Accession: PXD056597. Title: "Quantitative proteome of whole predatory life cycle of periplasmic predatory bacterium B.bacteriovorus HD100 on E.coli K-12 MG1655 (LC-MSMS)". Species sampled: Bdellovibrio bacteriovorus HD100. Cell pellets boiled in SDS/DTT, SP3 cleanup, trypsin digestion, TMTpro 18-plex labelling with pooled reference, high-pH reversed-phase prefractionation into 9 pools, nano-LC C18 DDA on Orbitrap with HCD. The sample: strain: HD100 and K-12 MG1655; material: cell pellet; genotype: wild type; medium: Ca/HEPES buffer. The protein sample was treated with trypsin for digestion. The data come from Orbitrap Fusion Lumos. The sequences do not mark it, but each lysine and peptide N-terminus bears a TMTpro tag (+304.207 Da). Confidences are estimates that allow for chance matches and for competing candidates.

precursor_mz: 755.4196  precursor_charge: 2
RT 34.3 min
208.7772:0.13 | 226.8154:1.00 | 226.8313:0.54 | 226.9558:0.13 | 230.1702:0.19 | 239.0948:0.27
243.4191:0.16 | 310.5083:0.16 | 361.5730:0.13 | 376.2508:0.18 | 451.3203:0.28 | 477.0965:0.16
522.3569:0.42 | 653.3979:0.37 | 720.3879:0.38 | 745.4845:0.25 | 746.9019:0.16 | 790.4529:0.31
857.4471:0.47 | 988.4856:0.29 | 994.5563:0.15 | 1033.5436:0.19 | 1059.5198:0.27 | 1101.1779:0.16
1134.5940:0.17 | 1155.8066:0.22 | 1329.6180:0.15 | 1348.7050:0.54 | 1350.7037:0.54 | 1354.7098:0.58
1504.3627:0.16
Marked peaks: {"451.3203": "y1", "522.3569": "y2", "653.3979": "y3", "790.4529": "y4", "1033.5436": "y6", "1134.5940": "y7", "376.2508": "b1", "720.3879": "b4", "857.4471": "b5", "988.4856": "b6", "1059.5198": "b7", "746.9019": "precursor-NH3++"}
Peptide candidates:
* ATNEHMAK	99%
Modified residues: only the fixed ones | Elemental formula: C52[13C]14H110N14[15N]4O19S | Calculated monoisotopic mass: 1508.8266 Da | Precursor mass error: -1.3 ppm | Explained intensity: 38% | Protein match: Thiamine pyrimidine synthase (nrtA, Q6MLI9) | Protein positions: 242-249 | Protein's organism: Bdellovibrio bacteriovorus | Order not shown by the fragments: N3-E4